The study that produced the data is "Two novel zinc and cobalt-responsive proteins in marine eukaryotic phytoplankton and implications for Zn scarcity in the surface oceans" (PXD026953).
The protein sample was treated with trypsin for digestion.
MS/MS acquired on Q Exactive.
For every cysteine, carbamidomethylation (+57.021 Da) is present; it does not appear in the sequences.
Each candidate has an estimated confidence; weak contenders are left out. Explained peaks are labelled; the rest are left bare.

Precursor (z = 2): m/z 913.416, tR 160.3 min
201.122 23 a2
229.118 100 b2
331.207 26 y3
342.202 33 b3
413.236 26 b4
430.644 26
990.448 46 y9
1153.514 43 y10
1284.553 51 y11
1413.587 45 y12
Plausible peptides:
1) DILAEMYDQETADGVR | 90%
Modified residues: none
Formula: C76H120N20O30S
Monoisotopic mass: 1824.8200 Da
Matched intensity: 94%
Bonds covered: 7 of 15
Order not shown by the fragments: D1-I2, D8-D13, G14-R16